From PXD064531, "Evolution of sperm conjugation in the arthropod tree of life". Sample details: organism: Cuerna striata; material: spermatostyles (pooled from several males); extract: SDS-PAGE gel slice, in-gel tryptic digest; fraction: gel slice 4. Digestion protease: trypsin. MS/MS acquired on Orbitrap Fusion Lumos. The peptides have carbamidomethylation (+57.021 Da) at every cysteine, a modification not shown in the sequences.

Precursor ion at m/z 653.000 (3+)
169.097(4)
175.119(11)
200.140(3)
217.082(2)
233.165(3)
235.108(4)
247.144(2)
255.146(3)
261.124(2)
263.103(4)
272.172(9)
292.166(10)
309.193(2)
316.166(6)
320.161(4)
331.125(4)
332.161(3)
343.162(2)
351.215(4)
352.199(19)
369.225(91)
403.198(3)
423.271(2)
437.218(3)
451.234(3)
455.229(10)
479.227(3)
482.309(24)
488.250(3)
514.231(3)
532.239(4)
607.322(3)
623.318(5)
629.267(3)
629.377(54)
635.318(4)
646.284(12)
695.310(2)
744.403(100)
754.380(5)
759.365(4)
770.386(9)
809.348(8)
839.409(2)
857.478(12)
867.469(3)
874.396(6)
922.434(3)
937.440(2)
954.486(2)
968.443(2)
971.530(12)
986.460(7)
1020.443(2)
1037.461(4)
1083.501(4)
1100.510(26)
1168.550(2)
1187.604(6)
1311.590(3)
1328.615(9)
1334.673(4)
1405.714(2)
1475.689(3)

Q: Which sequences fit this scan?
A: YKYPAFSENIDFIPPR
Match probability: 99%

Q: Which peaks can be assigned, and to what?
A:
mz,ion
169.097,PA internal
175.119,y1+
217.082,SE internal
235.108,FS internal
255.146,y2-NH3+
261.124,YP internal
263.103,DF internal
272.172,y2+
292.166,b2+
316.166,PAF internal
331.125,SEN internal
332.161,YPA internal
343.162,NID internal
351.215,y3-H2O+
352.199,y3-NH3+
369.225,y3+
403.198,PAFS internal
437.218,b3-H2O+
455.229,b3+
479.227,YPAF internal
482.309,y4+
532.239,PAFSE internal
623.318,b5+
629.377,y5+
646.284,PAFSEN internal
744.403,y6+
770.386,b6+
839.409,b7-H2O+
968.443,b8-H2O+
971.530,y8+
986.460,b8+
1100.510,b9+
1187.604,y10+
1311.590,b11-NH3+
1328.615,b11+
1334.673,y11+
1405.714,y12+
1475.689,b12+

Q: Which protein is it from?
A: Uncharacterized protein (g.10004, A0A1B6F503, Cuerna arida), residues 105 to 120.